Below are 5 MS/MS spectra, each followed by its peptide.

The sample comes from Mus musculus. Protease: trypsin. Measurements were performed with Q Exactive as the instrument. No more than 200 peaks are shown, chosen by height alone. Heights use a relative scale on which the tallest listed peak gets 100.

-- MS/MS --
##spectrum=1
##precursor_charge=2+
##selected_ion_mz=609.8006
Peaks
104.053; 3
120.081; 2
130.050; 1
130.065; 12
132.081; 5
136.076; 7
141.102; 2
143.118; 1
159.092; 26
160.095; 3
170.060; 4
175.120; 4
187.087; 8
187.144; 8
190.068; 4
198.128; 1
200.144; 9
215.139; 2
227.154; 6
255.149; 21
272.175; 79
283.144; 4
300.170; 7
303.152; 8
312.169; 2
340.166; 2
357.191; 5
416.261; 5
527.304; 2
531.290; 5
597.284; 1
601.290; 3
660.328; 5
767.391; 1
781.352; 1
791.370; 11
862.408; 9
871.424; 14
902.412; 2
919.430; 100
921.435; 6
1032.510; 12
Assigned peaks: 175.12 is y1 +R; 416.26 is y3 +QL; 531.29 is y4 +D; 660.33 is y5 +E; 791.37 is y6 +M; 862.41 is y7 +A; 919.43 is y8 +G; 1032.51 is y9 +I; 300.17 is b2 +WI; 357.19 is b3 +G; 272.18 is a2; 601.29 is p-NH3++; 104.05 is Imm-M; 159.09 is Imm-W; 160.10 is Imm-W isotope
Suggested sequence: WIGAMEDQLR (99%)
Matched intensity: 67% | Source protein: Spectrin beta chain, erythrocytic (Sptb, P15508)

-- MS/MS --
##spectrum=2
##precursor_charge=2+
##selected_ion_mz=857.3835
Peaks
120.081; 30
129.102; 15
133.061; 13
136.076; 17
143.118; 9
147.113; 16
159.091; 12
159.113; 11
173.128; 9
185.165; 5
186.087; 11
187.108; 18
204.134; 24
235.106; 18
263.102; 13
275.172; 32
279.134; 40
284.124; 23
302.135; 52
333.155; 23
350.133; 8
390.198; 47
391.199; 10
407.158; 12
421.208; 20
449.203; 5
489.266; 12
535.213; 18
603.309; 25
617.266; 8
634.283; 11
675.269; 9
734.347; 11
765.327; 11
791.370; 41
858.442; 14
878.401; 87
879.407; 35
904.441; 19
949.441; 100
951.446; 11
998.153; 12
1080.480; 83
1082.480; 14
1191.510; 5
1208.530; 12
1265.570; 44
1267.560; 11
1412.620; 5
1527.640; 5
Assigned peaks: 147.11 is y1 +K; 204.13 is y2 +G; 275.17 is y3 +A; 390.20 is y4 +D; 489.27 is y5 +V; 603.31 is y6 +N; 734.35 is y7 +M; 791.37 is y8 +G; 878.40 is y9 +S; 949.44 is y10 +A; 1080.48 is y11 +M; 1208.53 is y12 +Q; 1265.57 is y13 +G; 1412.62 is y14 +F; 1527.64 is y15 +D; 187.11 is b2 +VS; 302.14 is b3 +D; 449.20 is b4 +F; 634.28 is b6 +GQ; 765.33 is b7 +M; 129.10 is y1-H2O; 1191.51 is y12-NH3; 284.12 is b3-H2O; 159.11 is a2; 421.21 is a4; 186.09 is internal GQ; 235.11 is internal DF-CO; 263.10 is internal DF; 333.16 is internal FGQ; 350.13 is internal SDF; 407.16 is internal SDFG; 120.08 is Imm-F; 391.20 is y4 isotope; 879.41 is y9 isotope
Suggested sequence: VSDFGQMASGMNVDAGK (99%)
Matched intensity: 80% | Source protein: Microtubule-associated protein 2 (Map2, P20357)

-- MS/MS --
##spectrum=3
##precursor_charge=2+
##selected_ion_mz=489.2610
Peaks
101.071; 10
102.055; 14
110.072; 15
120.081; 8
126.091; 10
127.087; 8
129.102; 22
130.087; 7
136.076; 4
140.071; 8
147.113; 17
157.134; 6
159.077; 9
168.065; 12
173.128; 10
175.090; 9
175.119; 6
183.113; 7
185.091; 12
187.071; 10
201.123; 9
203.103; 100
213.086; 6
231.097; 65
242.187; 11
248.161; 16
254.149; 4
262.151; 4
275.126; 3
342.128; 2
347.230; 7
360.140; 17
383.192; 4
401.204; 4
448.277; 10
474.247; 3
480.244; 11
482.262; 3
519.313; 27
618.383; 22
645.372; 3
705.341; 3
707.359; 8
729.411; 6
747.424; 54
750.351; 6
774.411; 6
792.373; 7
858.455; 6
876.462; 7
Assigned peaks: 147.11 is y1 +K; 248.16 is y2 +T; 347.23 is y3 +V; 448.28 is y4 +T; 519.31 is y5 +A; 618.38 is y6 +V; 747.42 is y7 +E; 876.46 is y8 +E; 231.10 is b2 +TE; 360.14 is b3 +E; 129.10 is y1-H2O; 130.09 is y1-NH3; 729.41 is y7-H2O; 858.46 is y8-H2O; 213.09 is b2-H2O; 342.13 is b3-H2O; 203.10 is a2; 173.13 is internal TV-CO; 183.11 is internal TV-H2O; 201.12 is internal TV; 401.20 is internal EVAT; 102.06 is Imm-E
Suggested sequence: TEEVATVTK (99%)
Matched intensity: 68% | Source protein: Protein 4.1 (Epb41, A0A068WAQ5)

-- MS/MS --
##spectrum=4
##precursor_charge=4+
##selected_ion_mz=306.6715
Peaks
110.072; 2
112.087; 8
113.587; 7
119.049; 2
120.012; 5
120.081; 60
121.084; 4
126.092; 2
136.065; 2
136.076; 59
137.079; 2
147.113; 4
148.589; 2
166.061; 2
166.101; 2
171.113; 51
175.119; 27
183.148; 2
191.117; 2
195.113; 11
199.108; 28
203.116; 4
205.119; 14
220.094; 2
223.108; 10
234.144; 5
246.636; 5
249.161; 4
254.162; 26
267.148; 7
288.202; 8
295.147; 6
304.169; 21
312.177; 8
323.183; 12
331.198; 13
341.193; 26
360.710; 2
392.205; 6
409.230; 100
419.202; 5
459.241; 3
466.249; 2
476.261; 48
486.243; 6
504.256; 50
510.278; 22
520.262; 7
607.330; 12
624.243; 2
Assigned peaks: 175.12 is y1 +R; 312.18 is y2 +H; 409.23 is y3 +P; 205.12 is y3++; 510.28 is y4 +T; 607.33 is y5 +P; 304.17 is y5++; 203.12 is y5+++; 360.71 is y6++ +L; 254.16 is b2 +RP; 341.19 is b3 +S; 504.26 is b4 +Y; 392.21 is y3-NH3; 246.64 is y4-H2O++; 323.18 is b3-H2O; 486.24 is b4-H2O; 476.26 is a4; 171.11 is internal PT-CO; 199.11 is internal PT; 110.07 is Imm-H; 112.09 is Imm-R-NH3; 136.08 is Imm-Y; 137.08 is Imm-Y isotope
Suggested sequence: RPSYLPTPHR (99%)
Matched intensity: 75% | Source protein: Potassium voltage-gated channel subfamily A member 6 (Kcna6, Q61923)

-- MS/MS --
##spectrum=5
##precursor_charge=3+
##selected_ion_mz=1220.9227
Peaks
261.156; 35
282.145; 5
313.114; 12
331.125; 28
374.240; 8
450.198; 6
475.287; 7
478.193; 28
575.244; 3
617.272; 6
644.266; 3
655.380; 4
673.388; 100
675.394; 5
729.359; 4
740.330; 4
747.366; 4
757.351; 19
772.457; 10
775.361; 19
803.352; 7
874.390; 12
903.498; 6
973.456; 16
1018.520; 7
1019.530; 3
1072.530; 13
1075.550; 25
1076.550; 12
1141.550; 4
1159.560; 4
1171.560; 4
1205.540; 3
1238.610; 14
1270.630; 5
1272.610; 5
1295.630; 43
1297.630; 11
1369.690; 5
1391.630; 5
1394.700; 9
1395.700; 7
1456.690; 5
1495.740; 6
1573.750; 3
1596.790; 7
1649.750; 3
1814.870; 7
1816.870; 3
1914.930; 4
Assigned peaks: 261.16 is y3 +GGK; 374.24 is y4 +I; 475.29 is y5 +T; 673.39 is y7 +PT; 772.46 is y8 +V; 903.50 is y9 +M; 1018.52 is y10 +D; 1075.55 is y11 +G; 1238.61 is y12 +Y; 1295.63 is y13 +G; 1394.70 is y14 +V; 1495.74 is y15 +T; 1596.79 is y16 +T; 1814.87 is y18 +SM; 331.13 is b3 +DSQ; 478.19 is b4 +F; 575.24 is b5 +P; 775.36 is b7 +SI; 1205.54 is b11; 1391.63 is b12 +W; 655.38 is y7-H2O; 313.11 is b3-H2O; 644.27 is b6-H2O; 757.35 is b7-H2O; 450.20 is a4; 747.37 is a7; 617.27 is internal PDAFW; 803.35 is internal PDAFWW; 1019.53 is y10 isotope; 1076.55 is y11 isotope; 1395.70 is y14 isotope
Suggested sequence: DSQFPSIPDAFWWAVVSMTTVGYGDMVPTTIGGK (99%)
Matched intensity: 80% | Source protein: Potassium voltage-gated channel subfamily A member 2 (Kcna2, P63141)